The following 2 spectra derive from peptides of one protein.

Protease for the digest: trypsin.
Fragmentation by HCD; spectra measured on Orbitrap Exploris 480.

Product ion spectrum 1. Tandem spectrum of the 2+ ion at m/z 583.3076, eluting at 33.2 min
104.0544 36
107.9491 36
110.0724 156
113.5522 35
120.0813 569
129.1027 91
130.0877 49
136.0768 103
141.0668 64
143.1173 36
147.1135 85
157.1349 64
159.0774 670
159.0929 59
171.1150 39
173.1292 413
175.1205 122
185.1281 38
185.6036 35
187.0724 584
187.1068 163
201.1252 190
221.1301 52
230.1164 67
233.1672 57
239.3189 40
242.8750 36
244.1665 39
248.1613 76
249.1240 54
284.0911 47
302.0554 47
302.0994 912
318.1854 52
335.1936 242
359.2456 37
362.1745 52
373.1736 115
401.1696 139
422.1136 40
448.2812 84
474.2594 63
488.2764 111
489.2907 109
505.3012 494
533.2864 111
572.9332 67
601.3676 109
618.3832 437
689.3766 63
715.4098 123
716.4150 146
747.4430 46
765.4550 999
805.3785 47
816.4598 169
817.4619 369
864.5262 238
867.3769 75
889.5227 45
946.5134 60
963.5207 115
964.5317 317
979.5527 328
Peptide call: DADVFLGLSTK, probability 90%
Explained peaks: 120.0813 (imm F) | 129.1027 (y1-H2O) | 130.0877 (y1-NH3) | 143.1173 (internal LG-CO) | 147.1135 (y1) | 159.0774 (a2) | 171.1150 (internal LG) | 173.1292 (internal LS-CO) | 187.0724 (b2) | 201.1252 (internal LS) | 248.1613 (y2) | 284.0911 (b3-H2O) | 302.0994 (b3) | 318.1854 (internal FLG) | 335.1936 (y3) | 362.1745 (internal DVF) | 373.1736 (a4) | 401.1696 (b4) | 448.2812 (y4) | 488.2764 (y5-NH3) | 505.3012 (y5) | 618.3832 (y6) | 747.4430 (y7-H2O) | 765.4550 (y7) | 864.5262 (y8) | 979.5527 (y9)

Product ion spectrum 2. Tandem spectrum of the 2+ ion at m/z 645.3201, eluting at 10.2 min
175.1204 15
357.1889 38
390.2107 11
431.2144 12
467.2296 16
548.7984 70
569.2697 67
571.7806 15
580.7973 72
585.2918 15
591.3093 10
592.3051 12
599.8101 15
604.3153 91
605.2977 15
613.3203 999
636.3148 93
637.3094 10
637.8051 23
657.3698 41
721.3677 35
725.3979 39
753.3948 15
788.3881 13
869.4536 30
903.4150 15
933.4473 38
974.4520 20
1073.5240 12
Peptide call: EARPDAIM[Oxidation]GTGR, probability 99%
Explained peaks: 175.1204 (y1) | 357.1889 (b3) | 390.2107 (y4) | 467.2296 (y9^2) | 548.7984 (y11-CH4SO^2) | 569.2697 (b5) | 580.7973 (y11^2) | 613.3203 (prec-CH4SO^2) | 636.3148 (prec-H2O^2) | 657.3698 (y7-CH4SO) | 721.3677 (y7) | 725.3979 (a7) | 753.3948 (b7) | 869.4536 (y9-CH4SO) | 933.4473 (y9)

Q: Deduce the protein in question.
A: Malate dehydrogenase (C3Y92_04735, A0A4P6HIF0, Solidesulfovibrio carbinolicus).

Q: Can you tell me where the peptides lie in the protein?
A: DADVFLGLSTK (254-264), EARPDAIMGTGR (298-309).

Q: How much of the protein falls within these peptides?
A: Covered: 23 of 439 residues = 5%.